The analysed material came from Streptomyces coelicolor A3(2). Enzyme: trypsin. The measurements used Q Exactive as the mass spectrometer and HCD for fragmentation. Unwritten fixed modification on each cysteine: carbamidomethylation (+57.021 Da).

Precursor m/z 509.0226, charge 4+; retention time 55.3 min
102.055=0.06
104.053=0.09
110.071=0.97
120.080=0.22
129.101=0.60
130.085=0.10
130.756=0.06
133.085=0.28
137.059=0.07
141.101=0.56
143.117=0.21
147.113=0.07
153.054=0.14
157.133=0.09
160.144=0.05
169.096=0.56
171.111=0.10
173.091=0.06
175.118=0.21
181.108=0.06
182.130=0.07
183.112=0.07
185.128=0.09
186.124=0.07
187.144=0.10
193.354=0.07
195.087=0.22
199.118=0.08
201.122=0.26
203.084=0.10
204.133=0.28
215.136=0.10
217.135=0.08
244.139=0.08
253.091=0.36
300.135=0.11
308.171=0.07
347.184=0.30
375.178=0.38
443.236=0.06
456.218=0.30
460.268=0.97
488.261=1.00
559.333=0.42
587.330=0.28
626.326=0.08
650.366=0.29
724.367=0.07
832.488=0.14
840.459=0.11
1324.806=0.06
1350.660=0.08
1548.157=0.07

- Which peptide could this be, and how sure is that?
  RSMIVPAMLGHTIAVHN[+0.9840]GK [98%]

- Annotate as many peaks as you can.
  y1+	147.113
y2+	204.133
y4+	456.218
y6+	626.326
y8+	840.459
b2+	244.139
b3+	375.178
b4+	488.261
b5+	587.330
y1-H2O+	129.101
y1-NH3+	130.085
y2-H2O+	186.124
a3+	347.184
a4+	460.268
a5+	559.333
PAM internal	300.135
LGH internal	308.171
M immonium	104.053
H immonium	110.071

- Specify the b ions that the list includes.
  b2, b3, b4 and b5.

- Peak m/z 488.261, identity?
  For m/z 488.261, the assignment is b4+: the first 4 residues (RSMI), charge 1+.

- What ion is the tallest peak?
  m/z 488.261 is assigned as b4+, that is, the first 4 residues (RSMI), charge 1+.